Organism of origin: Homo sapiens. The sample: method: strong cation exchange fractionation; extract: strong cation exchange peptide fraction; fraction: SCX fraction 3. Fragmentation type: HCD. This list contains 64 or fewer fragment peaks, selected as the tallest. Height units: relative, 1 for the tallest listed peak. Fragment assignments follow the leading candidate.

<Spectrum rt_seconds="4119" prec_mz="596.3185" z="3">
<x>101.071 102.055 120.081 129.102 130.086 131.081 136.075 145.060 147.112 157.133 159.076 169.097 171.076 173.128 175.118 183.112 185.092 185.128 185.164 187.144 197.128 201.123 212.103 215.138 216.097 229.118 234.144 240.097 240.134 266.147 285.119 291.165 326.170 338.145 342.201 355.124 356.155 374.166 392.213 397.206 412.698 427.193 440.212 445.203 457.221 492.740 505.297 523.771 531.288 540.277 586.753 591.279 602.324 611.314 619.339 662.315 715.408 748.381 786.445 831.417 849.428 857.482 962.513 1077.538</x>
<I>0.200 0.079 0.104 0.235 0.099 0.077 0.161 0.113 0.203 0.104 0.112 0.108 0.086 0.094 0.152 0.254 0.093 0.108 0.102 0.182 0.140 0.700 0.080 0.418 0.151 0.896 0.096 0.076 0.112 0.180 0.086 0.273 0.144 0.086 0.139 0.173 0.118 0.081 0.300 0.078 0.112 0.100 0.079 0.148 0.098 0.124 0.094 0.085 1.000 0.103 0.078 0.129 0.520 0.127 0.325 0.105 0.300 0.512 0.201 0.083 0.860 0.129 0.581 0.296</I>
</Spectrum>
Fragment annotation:
101.071 imm. Q
102.055 imm. E
129.102 y1-H2O
130.086 y1-NH3
145.060 b1
147.112 y1
234.144 y2
291.165 y3
342.201 int. LDL
392.213 y4
505.297 y5
619.339 y6
748.381 y7
831.417 y8-H2O
849.428 y8
962.513 y9
1077.538 y10
Peptide call: (+43.01)-TPVQKLDLTENLTGSK
Certainty: 0.90
Alternatives: none in contention
Molecular formula: C76H131N21O28 | Calculated monoisotopic mass: 1785.9472 Da | Mass error: -7.6 ppm | Bond coverage: 11 of 15 | Taxon: Homo sapiens | Precursor neutral mass: 1785.934 Da